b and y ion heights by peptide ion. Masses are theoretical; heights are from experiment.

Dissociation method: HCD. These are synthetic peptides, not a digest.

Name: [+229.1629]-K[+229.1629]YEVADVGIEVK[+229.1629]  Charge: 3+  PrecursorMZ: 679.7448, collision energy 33
376.276 24 y1
440.271 19 b3^2
475.344 18 y2
489.805 14 b4^2
525.323 10 b5^2
582.837 100 b6^2
604.387 32 y3
632.371 26 b7^2
660.882 42 b8^2
717.424 13 b9^2
774.492 33 y5
781.945 16 b10^2
831.479 3 b11^2
873.561 15 y6
988.588 4 y7
1059.625 3 y8
1164.667 3 b6

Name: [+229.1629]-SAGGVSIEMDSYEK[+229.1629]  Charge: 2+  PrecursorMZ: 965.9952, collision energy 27
317.202 29 b1
376.276 81 y1
388.239 32 b2
445.261 13 b3
502.282 23 b4
505.318 25 y2
601.351 49 b5
668.382 12 y3
688.383 33 b6
755.414 100 y4
801.467 28 b7
870.441 16 y5
930.509 37 b8
1001.481 34 y6
1061.550 11 b9
1130.524 18 y7
1176.577 57 b10
1243.608 8 y8
1263.609 10 b11
1330.640 21 y9
1426.672 6 b12
1486.730 7 y11
1543.751 10 y12
1555.715 10 b13
1614.788 6 y13

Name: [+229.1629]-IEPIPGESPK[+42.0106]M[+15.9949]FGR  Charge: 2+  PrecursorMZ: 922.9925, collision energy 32
175.119 8 y1
232.140 4 y2
343.254 62 b1
379.209 6 y3
472.297 100 b2
569.350 16 b3
582.279 2 y10^2
682.434 33 b4
836.508 1 b6
880.435 1 y7
965.551 4 b7
1052.583 4 b8
1163.551 4 y10
1319.741 1 b10
1373.688 2 y12

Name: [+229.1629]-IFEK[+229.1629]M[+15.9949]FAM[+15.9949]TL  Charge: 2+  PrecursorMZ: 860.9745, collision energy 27
233.150 4 y2
343.254 86 b1
380.185 15 y3
451.222 5 y4
490.323 20 b2
562.333 16 b5^2
619.365 31 b3
635.867 39 b6^2
671.386 64 b7^2
744.903 100 b8^2
795.427 95 b9^2
976.623 7 b4
1102.584 9 y7
1123.659 4 b5
1231.626 5 y8
1270.727 3 b6
1341.764 5 b7
1378.695 13 y9

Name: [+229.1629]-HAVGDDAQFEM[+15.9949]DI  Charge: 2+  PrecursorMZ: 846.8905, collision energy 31
247.129 5 y2
367.229 13 b1
394.164 34 y3
412.709 17 b6^2
438.266 17 b2
448.227 21 b7^2
512.256 69 b8^2
523.207 5 y4
537.335 24 b3
585.791 30 b9^2
650.312 45 b10^2
670.275 7 y5
709.383 18 b5
723.830 5 b11^2
781.343 21 b12^2
824.410 36 b6
895.447 39 b7
1023.506 100 b8
1170.574 38 b9
1299.617 28 b10

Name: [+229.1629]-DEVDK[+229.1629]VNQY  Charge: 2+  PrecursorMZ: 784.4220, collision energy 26
310.140 3 y2
345.197 20 b1
424.183 3 y3
474.240 20 b2
523.300 21 b5^2
572.834 39 b6^2
573.308 14 b3
629.856 49 b7^2
688.335 75 b4
693.885 100 b8^2
880.509 64 y5
995.536 15 y6
1045.593 6 b5
1094.604 14 y7
1144.661 9 b6
1223.647 17 y8
1258.704 6 b7

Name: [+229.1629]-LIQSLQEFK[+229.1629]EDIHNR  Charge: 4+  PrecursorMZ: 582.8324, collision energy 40
175.119 24 y1
213.614 8 y3^2
270.156 4 y4^2
289.162 14 y2
343.254 79 b1
426.221 21 y3
456.338 100 b2
539.305 63 y4
570.820 19 y7^2
584.397 78 b3
644.354 34 y8^2
654.332 9 y5
671.429 95 b4
708.875 39 y9^2
772.905 36 y10^2
783.374 11 y6
784.513 13 b5
829.447 7 y11^2
872.963 5 y12^2
895.509 3 b11^2
912.572 3 b6
1041.614 1 b7
1140.632 2 y7

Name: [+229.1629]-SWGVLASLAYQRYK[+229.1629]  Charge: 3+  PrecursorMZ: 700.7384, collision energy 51
317.202 72 b1
376.276 57 y1
503.282 24 b2
539.339 35 y2
560.303 96 b3
659.371 100 b4
772.456 36 b5
823.499 3 y4
843.493 19 b6
930.525 12 b7
986.562 3 y5
1057.599 4 y6
1257.715 4 y8
1328.752 3 y9
1441.836 3 y10